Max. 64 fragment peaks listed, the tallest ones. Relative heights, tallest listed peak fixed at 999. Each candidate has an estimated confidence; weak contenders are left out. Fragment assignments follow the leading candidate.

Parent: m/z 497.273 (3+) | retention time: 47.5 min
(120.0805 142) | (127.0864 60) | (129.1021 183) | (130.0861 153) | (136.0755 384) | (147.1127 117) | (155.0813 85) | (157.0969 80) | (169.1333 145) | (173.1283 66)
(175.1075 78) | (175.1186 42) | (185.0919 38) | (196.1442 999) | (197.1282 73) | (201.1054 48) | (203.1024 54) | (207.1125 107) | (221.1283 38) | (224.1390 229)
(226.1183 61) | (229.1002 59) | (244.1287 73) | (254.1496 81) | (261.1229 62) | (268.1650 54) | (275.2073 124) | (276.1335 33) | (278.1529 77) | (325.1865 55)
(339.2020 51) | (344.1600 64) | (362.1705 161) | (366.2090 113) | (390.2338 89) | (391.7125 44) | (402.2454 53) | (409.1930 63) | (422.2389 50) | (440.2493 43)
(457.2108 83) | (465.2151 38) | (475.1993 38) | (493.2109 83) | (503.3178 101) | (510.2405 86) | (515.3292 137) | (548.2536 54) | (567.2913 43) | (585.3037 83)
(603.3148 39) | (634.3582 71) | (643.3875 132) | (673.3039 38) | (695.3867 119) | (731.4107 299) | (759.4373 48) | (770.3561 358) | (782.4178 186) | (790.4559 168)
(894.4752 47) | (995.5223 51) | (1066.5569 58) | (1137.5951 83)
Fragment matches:
y1: 147.1127
y2: 275.2073
y3: 390.2338
y4: 503.3178
y5: 634.3582
y6: 731.4107
y6²⁺: 366.2090
y7: 894.4752
y8: 995.5223
y9: 1066.5569
y10: 1137.5951
b2: 157.0969
b3: 254.1496
y1-NH3: 130.0861
a2: 129.1021
int(AAT-H2O): 226.1183
int(AAT): 244.1287
int(PVA): 268.1650
int(GPVA): 325.1865
int(PVAA): 339.2020
int(TYP-H2O): 344.1600
int(TYP): 362.1705
int(PVAAT): 440.2493
int(PMLN(deam)): 457.2108
int(TYPM): 493.2109
int(PMLN(deam)K): 585.3037
int(PVAATY): 603.3148
immonium Y: 136.0755
Putative peptide: VGPVAATYPMLN(deam)KK (near certain, 99%)
Molecular formula: C68H112N16O19S
Explained intensity: 41%
Cleavages seen: 12 of 13
Organism: Homo sapiens
Neutral mass: 1488.797 Da
Residues the ladder does not order: V1-G2

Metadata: The sample comes from Homo sapiens. Sample details: clinical group: histologically normal; time: adult; material: testis; extract: basic reversed-phase peptide fractionation; method: basic reversed-phase fractionation, LTQ Orbitrap Elite; fraction: 13. enzyme=trypsin. Fragmentation was done with HCD.